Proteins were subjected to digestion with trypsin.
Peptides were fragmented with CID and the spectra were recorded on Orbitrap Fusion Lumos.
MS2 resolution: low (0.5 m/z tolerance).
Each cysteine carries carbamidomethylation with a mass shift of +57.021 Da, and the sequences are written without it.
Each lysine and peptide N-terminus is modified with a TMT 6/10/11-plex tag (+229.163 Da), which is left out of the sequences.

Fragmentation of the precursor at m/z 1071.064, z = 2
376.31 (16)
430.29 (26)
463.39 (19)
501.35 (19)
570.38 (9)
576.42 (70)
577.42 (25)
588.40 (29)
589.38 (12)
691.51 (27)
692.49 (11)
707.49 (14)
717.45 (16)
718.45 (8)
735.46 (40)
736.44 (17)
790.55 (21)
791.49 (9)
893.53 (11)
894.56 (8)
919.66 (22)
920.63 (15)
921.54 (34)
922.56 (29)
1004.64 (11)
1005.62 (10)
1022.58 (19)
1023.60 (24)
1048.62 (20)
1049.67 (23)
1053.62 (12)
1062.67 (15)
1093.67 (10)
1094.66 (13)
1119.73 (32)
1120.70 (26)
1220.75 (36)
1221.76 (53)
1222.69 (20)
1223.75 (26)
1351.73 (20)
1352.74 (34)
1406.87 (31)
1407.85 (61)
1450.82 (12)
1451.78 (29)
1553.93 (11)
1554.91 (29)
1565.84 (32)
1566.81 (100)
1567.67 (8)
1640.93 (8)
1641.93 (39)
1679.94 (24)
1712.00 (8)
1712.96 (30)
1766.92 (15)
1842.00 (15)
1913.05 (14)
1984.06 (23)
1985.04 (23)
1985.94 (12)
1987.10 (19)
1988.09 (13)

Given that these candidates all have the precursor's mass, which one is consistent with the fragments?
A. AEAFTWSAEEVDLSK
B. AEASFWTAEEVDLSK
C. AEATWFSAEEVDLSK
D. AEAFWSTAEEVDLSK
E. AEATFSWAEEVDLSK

AEASFWTAEEVDLSK, candidate B. Compare the matched b and y ions: 19 for A, 24 for B, 19 for C, 21 for D and 19 for E.

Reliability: 0.99
Fragment matches: {"y1": 376.31, "b2": 430.29, "y2": 463.39, "b3": 501.35, "b4-H2O": 570.38, "y3": 576.42, "y3 M+1": 577.42, "b4": 588.40, "b4 M+1": 589.38, "y4": 691.51, "y4 M+1": 692.49, "a5": 707.49, "b5-H2O": 717.45, "b5": 735.46, "b5 M+1": 736.44, "y5": 790.55, "y5 M+1": 791.49, "a6": 893.53, "y6": 919.66, "y6 M+1": 920.63, "b6": 921.54, "b7-H2O": 1004.64, "b7": 1022.58, "y7": 1048.62, "b8": 1093.67, "y8": 1119.73, "y8 M+1": 1120.70, "y9": 1220.75, "b9": 1222.69, "b10": 1351.73, "y10": 1406.87, "b11": 1450.82, "y11": 1553.93, "b12": 1565.84, "y12": 1640.93, "y13": 1712.00}